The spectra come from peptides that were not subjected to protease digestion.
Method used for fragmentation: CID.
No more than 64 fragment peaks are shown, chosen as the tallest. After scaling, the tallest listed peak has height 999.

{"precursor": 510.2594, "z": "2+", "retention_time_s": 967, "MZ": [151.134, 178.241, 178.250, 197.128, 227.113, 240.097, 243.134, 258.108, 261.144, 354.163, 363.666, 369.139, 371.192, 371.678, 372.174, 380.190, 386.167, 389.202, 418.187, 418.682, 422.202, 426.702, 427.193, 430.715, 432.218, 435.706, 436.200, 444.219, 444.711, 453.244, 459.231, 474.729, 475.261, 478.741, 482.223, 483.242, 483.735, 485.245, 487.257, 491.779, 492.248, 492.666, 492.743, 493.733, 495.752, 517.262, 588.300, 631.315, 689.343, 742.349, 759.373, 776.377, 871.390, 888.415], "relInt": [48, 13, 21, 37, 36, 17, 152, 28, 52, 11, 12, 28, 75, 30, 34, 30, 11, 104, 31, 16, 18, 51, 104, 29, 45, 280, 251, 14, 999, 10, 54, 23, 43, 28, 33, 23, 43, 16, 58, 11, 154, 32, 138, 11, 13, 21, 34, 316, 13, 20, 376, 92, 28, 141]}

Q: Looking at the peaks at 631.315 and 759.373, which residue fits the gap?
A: Observed 128.058, residue mass 128.059, matched to glutamine (Q).

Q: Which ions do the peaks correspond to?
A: 261.14 [y2+], 389.20 [y3+], 517.26 [y4+], 588.30 [y5+], 689.34 [y6+], 776.38 [y7+], 432.22 [b4+], 631.32 [b6+], 759.37 [b7+], 380.19 [b7++], 888.42 [b8+], 444.71 [b8++], 243.13 [y2-H2O+], 371.19 [y3-H2O+], 372.17 [y3-NH3+], 227.11 [b2-NH3+], 485.25 [b5-H2O+], 742.35 [b7-NH3+], 371.68 [b7-NH3++], 871.39 [b8-NH3+], 435.71 [b8-H2O++], 436.20 [b8-NH3++], 240.10 [int(QE-H2O)], 258.11 [int(QE)], 386.17 [int(QQE)]

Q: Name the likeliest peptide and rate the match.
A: SRSTAQQEL
Confidence: almost certain

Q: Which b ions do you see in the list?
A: b4, b6, b7 and b8.

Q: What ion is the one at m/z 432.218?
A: At m/z 432.218 the ion is b4+, which denotes the first 4 residues (SRST), charge 1+.

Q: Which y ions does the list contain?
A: y2, y3, y4, y5, y6 and y7.